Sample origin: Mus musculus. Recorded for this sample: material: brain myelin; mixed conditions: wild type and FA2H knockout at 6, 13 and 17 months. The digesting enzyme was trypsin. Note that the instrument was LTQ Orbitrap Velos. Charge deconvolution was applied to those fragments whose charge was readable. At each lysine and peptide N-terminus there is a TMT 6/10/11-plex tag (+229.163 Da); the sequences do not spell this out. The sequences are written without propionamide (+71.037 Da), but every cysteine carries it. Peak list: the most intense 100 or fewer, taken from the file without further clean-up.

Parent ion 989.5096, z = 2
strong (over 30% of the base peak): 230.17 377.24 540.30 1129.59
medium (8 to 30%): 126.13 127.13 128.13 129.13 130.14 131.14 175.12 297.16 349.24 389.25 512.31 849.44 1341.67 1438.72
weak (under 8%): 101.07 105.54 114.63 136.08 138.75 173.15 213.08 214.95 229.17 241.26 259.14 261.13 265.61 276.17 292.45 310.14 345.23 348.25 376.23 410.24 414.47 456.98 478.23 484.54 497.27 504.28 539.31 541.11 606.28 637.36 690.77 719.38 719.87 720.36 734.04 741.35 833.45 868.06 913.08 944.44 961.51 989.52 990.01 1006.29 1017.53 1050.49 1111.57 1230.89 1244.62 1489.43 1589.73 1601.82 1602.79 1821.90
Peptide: FYPPDPAQLSEDITR - 99%
PTMs: only the fixed ones; Error: +0.0 ppm; Explained intensity: 89%; Measured neutral mass: 1977.005 Da; Residues the ladder does not order: P6-A7, S10-E11
Peak annotations: Q immonium = 101.07, reporter ion = 126.13, reporter ion = 127.13, reporter ion = 128.13, reporter ion = 129.13, reporter ion = 130.14, reporter ion = 131.14, Y immonium = 136.08, y1 = 175.12, cleaved tag = 230.17, y2-NH3 = 259.14, internal-YP = 261.13, y2 = 276.17, internal-PAQ = 297.16, internal-PPD = 310.14, a1 = 349.24, b1 = 377.24, y3 = 389.25, internal-PAQL = 410.24, internal-PPDPA = 478.23, y4 = 504.28, a2 = 512.31, b2 = 540.30, b3 = 637.36, y13²⁺ = 719.87, y6 = 720.36, y7 = 833.45, b5 = 849.44, y8 = 961.51, precursor²⁺ = 989.52, b7 = 1017.53, y10-H2O = 1111.57, y10 = 1129.59, y11 = 1244.62, y12 = 1341.67, y13 = 1438.72